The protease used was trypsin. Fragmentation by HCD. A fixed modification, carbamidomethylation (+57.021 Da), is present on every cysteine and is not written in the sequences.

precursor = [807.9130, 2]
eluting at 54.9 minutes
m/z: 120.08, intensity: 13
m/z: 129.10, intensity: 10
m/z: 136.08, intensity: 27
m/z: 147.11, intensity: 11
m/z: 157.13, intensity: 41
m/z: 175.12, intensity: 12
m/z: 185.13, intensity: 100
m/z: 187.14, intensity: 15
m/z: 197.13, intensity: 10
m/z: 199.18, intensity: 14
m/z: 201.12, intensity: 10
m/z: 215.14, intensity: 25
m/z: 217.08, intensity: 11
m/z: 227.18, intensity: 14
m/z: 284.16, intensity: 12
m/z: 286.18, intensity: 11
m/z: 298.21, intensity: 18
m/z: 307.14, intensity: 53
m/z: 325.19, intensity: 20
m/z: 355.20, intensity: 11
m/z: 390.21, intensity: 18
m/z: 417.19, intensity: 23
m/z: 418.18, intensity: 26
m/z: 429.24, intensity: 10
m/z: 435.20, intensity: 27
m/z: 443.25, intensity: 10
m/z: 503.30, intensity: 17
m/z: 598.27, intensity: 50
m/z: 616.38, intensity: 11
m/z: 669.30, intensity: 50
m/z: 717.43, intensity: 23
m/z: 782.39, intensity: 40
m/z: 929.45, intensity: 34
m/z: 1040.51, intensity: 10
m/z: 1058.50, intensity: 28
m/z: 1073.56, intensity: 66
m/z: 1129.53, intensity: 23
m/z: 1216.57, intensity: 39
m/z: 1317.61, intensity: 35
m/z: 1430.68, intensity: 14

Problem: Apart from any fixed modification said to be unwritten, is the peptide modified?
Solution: No reportable modification.

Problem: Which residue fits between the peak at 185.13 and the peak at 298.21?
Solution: Observed 113.08, residue mass 113.08, matched to leucine or isoleucine (L/I).

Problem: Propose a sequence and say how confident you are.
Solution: IALTSAEFLAYQCK (secure)

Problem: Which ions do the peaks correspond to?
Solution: y1 at 147.11 | y2 at 307.14 | y3 at 435.20 | y4 at 598.27 | y5 at 669.30 | y6 at 782.39 | y7 at 929.45 | y8 at 1058.50 | y9 at 1129.53 | y10 at 1216.57 | y11 at 1317.61 | b2 at 185.13 | b3 at 298.21 | y1-H2O at 129.10 | y3-H2O at 417.19 | y3-NH3 at 418.18 | a2 at 157.13 | int LT-CO at 187.14 | int LT-H2O at 197.13 | int LT at 215.14 | int ALT at 286.18 | imm(F) at 120.08 | imm(Y) at 136.08

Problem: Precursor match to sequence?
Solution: Error -0.5 ppm vs. calculated m/z 807.9134.

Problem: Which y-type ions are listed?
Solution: y1, y2, y3, y4, y5, y6, y7, y8, y9, y10 and y11.